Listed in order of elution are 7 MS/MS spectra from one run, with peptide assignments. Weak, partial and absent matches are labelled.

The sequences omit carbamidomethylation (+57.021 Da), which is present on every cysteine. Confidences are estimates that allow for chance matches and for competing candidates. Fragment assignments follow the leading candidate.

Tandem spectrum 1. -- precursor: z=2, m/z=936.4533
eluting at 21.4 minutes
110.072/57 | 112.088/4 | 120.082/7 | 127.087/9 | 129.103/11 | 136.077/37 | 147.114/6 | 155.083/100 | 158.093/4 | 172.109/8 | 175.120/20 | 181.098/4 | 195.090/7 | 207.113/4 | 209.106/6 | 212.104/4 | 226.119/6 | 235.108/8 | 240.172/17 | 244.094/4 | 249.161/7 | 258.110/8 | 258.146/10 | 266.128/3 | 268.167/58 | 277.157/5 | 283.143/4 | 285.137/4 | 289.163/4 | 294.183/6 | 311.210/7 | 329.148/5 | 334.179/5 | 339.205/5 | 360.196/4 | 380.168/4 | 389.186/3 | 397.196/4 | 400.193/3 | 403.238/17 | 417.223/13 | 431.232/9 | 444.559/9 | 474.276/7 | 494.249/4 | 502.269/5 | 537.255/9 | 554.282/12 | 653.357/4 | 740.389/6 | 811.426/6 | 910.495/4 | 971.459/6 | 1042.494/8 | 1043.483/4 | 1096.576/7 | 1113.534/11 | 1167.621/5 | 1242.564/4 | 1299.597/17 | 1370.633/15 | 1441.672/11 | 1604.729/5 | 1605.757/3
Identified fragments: y1 = 175.120, y2 = 289.163, y3 = 360.196, y4 = 417.223, y5 = 554.282, y6 = 653.357, y7 = 740.389, y8 = 811.426, y9 = 971.459, y10 = 1042.494, y11 = 1113.534, y12 = 1242.564, y13 = 1299.597, y14 = 1370.633, y15 = 1441.672, y16 = 1604.729, b2 = 155.083, b3 = 268.167, b4 = 431.232, b5 = 502.269, y1-NH3 = 158.093, y4-NH3 = 400.193, y5-NH3 = 537.255, b11-H2O = 1043.483, a2 = 127.087, a3 = 240.172, a4 = 403.238, a5 = 474.276, int. HG = 195.090, int. YA-CO = 207.113, int. YA = 235.108, int. LY-CO = 249.161, int. AGE = 258.110, int. ASV = 258.146, int. HGA = 266.128, int. LY = 277.157, int. AAGE = 329.148, int. GLY = 334.179, int. HGAN = 380.168, imm. H = 110.072, imm. R-NH3 = 112.088, imm. Y = 136.077
Suggested sequence: PGLYAAGEAACASVHGANR
Reliability: almost certain, 99%
Matched intensity: 82% | Protein's organism: Clonorchis sinensis

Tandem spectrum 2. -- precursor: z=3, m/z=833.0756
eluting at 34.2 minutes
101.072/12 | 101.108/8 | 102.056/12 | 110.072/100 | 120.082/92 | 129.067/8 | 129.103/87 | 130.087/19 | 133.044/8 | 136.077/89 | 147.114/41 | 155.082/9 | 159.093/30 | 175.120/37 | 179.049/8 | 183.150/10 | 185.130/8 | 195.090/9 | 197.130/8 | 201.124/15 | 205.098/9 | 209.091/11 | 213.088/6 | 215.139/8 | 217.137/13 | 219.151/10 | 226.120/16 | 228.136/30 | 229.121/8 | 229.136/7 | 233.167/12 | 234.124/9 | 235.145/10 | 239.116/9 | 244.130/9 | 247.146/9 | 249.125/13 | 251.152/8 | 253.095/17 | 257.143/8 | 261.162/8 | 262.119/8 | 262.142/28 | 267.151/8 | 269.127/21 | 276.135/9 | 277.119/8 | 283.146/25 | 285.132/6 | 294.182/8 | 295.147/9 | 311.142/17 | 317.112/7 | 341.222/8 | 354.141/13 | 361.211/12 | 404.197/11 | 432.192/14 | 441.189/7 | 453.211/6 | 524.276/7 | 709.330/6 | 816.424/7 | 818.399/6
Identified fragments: y1 = 147.114, y2 = 262.142, y3 = 361.211, y4 = 524.276, b13++ = 709.330, y1-H2O = 129.103, y1-NH3 = 130.087, y2-H2O = 244.130, b2-NH3 = 226.120, a1 = 101.108, int. PGN = 269.127, int. THD = 354.141, int. PGNY = 432.192, int. VTHD = 453.211, imm. H = 110.072, imm. F = 120.082, imm. Y = 136.077
Suggested sequence: KNFGSYVTHDPGNYVFFYVDK
Reliability: highly likely, 85%
Other contenders: something else, less likely, 15%
Matched intensity: 52% | Protein's organism: Clonorchis sinensis

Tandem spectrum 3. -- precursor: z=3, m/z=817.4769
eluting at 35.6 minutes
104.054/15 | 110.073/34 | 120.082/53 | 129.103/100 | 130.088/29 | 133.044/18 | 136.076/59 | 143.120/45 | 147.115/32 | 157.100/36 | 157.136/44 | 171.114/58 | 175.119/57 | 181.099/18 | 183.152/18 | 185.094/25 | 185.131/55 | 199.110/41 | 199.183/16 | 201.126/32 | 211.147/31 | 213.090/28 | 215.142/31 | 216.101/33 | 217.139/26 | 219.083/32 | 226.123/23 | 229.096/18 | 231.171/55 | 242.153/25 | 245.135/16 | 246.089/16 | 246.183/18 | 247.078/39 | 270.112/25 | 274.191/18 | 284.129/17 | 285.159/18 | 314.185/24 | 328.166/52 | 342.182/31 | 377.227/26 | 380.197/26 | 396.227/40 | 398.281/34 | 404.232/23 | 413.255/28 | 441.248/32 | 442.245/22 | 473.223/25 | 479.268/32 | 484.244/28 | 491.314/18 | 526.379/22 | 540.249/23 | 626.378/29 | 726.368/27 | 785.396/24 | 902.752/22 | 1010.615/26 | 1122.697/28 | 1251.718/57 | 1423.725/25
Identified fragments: y2 = 231.171, b4 = 398.281, b5 = 526.379, b11 = 1122.697, b12 = 1251.718, b12++ = 626.378
Suggested sequence: KGVLKPGDTLIEPTSGNTGLGLALV
Reliability: about even, 60%
Other contenders: something else, about even, 40%

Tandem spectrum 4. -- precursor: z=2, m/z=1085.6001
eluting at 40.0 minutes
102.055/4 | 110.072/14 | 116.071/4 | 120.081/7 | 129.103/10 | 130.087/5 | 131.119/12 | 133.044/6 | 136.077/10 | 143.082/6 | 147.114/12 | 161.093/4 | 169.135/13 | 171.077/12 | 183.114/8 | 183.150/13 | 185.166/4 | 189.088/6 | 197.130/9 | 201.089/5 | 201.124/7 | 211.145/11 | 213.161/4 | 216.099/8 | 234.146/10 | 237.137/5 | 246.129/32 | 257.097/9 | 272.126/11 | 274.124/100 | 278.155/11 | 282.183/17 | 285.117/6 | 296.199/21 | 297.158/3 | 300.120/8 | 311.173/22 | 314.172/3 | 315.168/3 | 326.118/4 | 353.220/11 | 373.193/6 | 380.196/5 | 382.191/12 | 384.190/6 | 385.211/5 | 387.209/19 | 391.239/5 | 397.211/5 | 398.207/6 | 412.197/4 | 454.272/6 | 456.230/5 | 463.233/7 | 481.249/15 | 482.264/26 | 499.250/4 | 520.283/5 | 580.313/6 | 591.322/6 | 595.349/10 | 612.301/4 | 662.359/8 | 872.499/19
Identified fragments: y1 = 147.114, y2 = 278.155, y3 = 391.239, y4 = 520.283, y5 = 591.322, y6 = 662.359, y8 = 872.499, b2 = 274.124, b3 = 387.209, y1-H2O = 129.103, y1-NH3 = 130.087, a2 = 246.129, int. AAE = 272.126, int. PIA = 282.183, int. VTN-H2O = 297.158, int. NPV = 311.173, int. AEI = 314.172, int. VTN = 315.168, int. PIAA = 353.220, int. CIV = 373.193, int. STVP = 385.211, int. PVNS = 398.207, int. PIAAE = 482.264, int. PIAAEI = 595.349, imm. E = 102.055, imm. C(cam) = 133.044
Suggested sequence: ICIVTNPVNSTVPIAAEIMK
Reliability: almost certain, 99%
Matched intensity: 55%

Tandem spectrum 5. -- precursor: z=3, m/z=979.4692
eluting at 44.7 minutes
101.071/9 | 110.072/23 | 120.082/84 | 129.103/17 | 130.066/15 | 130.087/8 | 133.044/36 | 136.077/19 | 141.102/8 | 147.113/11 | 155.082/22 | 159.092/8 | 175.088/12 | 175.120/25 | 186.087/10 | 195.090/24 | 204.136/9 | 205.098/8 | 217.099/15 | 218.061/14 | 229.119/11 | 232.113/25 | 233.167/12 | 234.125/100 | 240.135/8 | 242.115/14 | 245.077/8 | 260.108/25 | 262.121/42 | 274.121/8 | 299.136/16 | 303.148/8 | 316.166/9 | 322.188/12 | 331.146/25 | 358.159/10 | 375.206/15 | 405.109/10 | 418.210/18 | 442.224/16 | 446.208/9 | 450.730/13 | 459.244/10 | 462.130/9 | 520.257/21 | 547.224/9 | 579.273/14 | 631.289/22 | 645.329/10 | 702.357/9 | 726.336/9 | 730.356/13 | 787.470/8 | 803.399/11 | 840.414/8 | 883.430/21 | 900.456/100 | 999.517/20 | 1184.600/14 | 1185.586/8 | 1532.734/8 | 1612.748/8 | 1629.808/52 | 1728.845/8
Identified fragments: y1 = 175.120, y2 = 322.188, y3 = 459.244, y4 = 645.329, y6 = 803.399, y7 = 900.456, y7++ = 450.730, y8 = 999.517, y10 = 1184.600, y14 = 1532.734, y15 = 1629.808, y16 = 1728.845, b2 = 262.121, b3 = 375.206, y3-NH3 = 442.224, y7-NH3 = 883.430, y15-NH3 = 1612.748, a2 = 234.125, int. PG = 155.082, int. GQ = 186.087, int. GF = 205.098, int. CG = 218.061, int. LD = 229.119, int. CV-CO = 232.113, int. PGS = 242.115, int. DE = 245.077, int. CV = 260.108, int. IC = 274.121, int. PGSG = 299.136, int. CGI = 331.146, int. DEC = 405.109, int. PGSGF = 446.208, int. DECG = 462.130, int. PGTWH = 579.273, int. PGTWHF = 726.336, imm. Q = 101.071, imm. H = 110.072, imm. F = 120.082, imm. C(cam) = 133.044, imm. W = 159.092
Suggested sequence: NFLDECGICVVPGSGFGQVPGTWHFR
Reliability: almost certain, 99%
Matched intensity: 75%

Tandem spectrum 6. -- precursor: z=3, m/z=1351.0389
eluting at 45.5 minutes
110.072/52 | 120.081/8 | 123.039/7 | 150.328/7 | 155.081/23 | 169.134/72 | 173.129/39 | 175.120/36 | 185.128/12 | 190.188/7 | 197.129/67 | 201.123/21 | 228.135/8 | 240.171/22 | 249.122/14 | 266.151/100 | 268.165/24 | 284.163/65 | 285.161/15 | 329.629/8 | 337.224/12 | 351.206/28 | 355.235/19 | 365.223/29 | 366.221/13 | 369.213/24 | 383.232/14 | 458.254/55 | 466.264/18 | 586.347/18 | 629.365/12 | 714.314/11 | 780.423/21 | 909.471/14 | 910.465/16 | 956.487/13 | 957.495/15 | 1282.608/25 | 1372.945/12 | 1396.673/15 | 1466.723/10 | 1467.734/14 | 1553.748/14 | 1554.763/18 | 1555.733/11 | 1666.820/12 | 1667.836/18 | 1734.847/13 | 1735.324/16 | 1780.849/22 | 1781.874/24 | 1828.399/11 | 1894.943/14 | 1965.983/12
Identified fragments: y1 = 175.120, y3 = 458.254, y4 = 586.347, y6 = 780.423, y7 = 909.471, y11 = 1396.673, y12 = 1467.734, y13 = 1554.763, y14 = 1667.836, y15 = 1781.874, y16 = 1894.943, y17 = 1965.983, y32++ = 1734.847, b2 = 201.123, y4-NH3++ = 285.161, b5-H2O = 466.264, a2 = 173.129, int. PVS-H2O = 266.151, int. PGI = 268.165, int. PVS = 284.163, int. PGIT = 369.213, int. VPVS = 383.232, int. PGITFL = 629.365, imm. H = 110.072, imm. F = 120.081
Suggested sequence: TVPVSVPGITFLSGGQSEEEAAINLSAIN(deam)CVEGHKPWR
Reliability: about even, 40%
Other contenders: TVPVSVPGITFLSGGQSEEEAAIN(deam)LSAINCVEGHKPWR, less likely, 15%; something else, about even, 45%
These differ only in where the modification sits.

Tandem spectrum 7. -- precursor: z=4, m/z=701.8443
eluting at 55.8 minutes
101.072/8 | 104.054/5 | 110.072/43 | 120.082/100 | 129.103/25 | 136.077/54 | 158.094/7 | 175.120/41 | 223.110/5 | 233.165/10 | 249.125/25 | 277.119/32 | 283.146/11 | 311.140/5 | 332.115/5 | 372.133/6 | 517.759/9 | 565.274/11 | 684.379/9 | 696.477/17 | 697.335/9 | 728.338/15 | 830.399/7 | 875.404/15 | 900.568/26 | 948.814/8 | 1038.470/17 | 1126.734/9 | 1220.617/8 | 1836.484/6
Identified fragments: y1 = 175.120, y4 = 565.274, y4++ = 283.146, y5 = 728.338, y6 = 875.404, y7 = 1038.470, b6 = 697.335, b9++ = 517.759, y1-NH3 = 158.094, int. YF = 311.140, imm. Q = 101.072, imm. H = 110.072, imm. F = 120.082, imm. Y = 136.077
Suggested sequence: KNFGSYVTHETQNFIYFYFQDR
Reliability: highly likely, 90%
Matched intensity: 63%

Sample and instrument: The study's record names Rattus norvegicus and Clonorchis sinensis. Sample conditions: time: adult stage. The digest was prepared with trypsin. MS used: LTQ Orbitrap Elite.